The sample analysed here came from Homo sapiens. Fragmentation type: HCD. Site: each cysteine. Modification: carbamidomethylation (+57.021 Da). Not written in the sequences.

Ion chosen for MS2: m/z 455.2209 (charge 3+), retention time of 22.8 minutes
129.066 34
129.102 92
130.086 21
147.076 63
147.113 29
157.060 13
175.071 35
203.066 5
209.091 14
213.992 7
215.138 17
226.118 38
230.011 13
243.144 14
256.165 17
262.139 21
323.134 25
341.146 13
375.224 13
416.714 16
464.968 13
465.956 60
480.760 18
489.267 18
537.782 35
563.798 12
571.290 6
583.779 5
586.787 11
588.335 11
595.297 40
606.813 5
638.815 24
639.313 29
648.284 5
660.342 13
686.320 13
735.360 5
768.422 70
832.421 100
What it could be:
1. SSDNKPM[Oxidation]VNLDK (confidence 99%)
Molecular formula: C55H94N16O22S; Calculated mass: 1362.6449 Da; Precursor mass error: -3.0 ppm; Intensity explained: 71%; Backbone bonds with an ion: 11 of 11; Protein: SAP domain-containing ribonucleoprotein (SARNP, P82979)
Identified fragments:
y7	832.421
y1-H2O	129.102
y7-CH4SO	768.422
a2	147.076
y10++	595.297
y9++	537.782
b2	175.071
y11++ 13C	639.313
y1	147.113
y11++	638.815
y2	262.139
y1-NH3	130.086
y8++	480.760
y4	489.267
y7++	416.714
internal NK	243.144
internal PM[Oxidation]VNLD	686.320
b2-H2O	157.060
y3	375.224
y5	588.335
y10-NH3++	586.787
internal PM[Oxidation]VNL	571.290
internal SD	203.066
y6	735.360
y11-CH4SO++	606.813